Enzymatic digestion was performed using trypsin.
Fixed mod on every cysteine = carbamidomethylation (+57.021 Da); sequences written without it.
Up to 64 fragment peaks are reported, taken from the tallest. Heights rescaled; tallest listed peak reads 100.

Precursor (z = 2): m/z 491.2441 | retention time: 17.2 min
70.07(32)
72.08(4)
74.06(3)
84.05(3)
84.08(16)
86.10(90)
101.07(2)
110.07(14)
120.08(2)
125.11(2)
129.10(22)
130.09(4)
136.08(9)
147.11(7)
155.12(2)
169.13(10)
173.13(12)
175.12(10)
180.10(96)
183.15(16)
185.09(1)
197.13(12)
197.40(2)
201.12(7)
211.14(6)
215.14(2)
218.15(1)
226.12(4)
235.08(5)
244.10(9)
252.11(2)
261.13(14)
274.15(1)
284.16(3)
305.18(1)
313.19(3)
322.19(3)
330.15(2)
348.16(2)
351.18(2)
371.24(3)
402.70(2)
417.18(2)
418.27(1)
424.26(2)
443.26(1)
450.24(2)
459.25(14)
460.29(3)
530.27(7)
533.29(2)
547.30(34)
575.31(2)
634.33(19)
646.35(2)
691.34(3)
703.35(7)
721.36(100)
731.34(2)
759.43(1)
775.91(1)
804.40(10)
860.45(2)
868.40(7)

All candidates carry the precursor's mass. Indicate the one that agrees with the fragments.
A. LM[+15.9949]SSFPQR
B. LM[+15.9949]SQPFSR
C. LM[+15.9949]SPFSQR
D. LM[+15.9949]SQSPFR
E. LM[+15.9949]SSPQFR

Option E. Tally of matched b and y ions: 8 for A, 6 for B, 6 for C, 7 for D and 10 for E.

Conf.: 99%
Matched peaks:
* 175.12 = y1
* 322.19 = y2
* 450.24 = y3
* 547.30 = y4
* 274.15 = y4(2+)
* 634.33 = y5
* 721.36 = y6
* 868.40 = y7
* 261.13 = b2
* 348.16 = b3
* 530.27 = y4-NH3
* 703.35 = y6-H2O
* 804.40 = y7-CH4SO
* 197.13 = b2-CH4SO
* 284.16 = b3-CH4SO
* 330.15 = b3-H2O
* 417.18 = b4-H2O
* 459.25 = precursor-CH4SO(2+)
* 185.09 = int. SP
* 226.12 = int. PQ
* 235.08 = int. M[+15.9949]S
* 70.07 = immonium P
* 84.05 = immonium Q-NH3
* 86.10 = immonium L/I
* 101.07 = immonium Q
* 120.08 = immonium F